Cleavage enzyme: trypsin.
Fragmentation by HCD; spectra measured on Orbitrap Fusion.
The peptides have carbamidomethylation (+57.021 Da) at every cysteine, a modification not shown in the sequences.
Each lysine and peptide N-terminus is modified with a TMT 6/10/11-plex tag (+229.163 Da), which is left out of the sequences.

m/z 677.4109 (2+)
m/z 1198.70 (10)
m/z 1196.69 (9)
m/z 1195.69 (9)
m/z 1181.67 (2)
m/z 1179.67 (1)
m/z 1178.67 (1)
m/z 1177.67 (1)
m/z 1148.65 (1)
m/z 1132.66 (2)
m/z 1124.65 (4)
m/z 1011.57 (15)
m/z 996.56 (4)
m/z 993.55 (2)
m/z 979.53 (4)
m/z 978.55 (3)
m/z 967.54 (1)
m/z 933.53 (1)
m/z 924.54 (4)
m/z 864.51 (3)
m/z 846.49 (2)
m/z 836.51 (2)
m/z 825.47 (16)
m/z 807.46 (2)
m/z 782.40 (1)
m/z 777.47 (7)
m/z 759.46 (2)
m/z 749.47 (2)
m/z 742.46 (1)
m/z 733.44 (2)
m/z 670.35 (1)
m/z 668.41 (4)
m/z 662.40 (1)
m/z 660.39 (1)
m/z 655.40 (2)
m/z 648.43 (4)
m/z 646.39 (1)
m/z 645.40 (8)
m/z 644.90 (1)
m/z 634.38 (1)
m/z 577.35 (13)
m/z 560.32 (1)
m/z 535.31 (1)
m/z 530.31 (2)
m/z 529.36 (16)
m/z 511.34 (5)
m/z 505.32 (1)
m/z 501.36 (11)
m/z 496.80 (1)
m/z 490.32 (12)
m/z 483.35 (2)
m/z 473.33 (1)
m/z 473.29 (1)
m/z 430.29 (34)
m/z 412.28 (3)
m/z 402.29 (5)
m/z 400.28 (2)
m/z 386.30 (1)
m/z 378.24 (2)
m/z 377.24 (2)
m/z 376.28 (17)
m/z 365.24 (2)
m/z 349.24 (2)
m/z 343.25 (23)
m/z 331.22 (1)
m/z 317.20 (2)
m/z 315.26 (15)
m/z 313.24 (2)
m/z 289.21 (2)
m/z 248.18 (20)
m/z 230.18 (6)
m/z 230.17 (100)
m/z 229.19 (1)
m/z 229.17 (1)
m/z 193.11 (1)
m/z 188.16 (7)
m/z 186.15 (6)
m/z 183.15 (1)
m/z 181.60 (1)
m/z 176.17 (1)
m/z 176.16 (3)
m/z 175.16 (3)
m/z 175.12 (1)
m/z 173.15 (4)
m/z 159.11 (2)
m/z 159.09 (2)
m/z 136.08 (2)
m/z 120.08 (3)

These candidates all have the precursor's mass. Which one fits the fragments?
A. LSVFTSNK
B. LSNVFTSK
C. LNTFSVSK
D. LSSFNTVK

LSVFTSNK (A).

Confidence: 0.99
What each peak is:
| m/z | ion |
|---|---|
| 376.28 | y1 |
| 490.32 | y2 |
| 577.35 | y3 |
| 825.47 | y5 |
| 924.54 | y6 |
| 1011.57 | y7 |
| 343.25 | b1 |
| 430.29 | b2 |
| 529.36 | b3 |
| 777.47 | b5 |
| 864.51 | b6 |
| 978.55 | b7 |
| 473.29 | y2-NH3 |
| 560.32 | y3-NH3 |
| 660.39 | y4-H2O |
| 807.46 | y5-H2O |
| 993.55 | y7-H2O |
| 412.28 | b2-H2O |
| 511.34 | b3-H2O |
| 759.46 | b5-H2O |
| 846.49 | b6-H2O |
| 315.26 | a1 |
| 402.29 | a2 |
| 501.36 | a3 |
| 749.47 | a5 |
| 836.51 | a6 |
| 668.41 | prec-H2O²⁺ |
| 120.08 | F immonium |
| 230.17 | intact tag |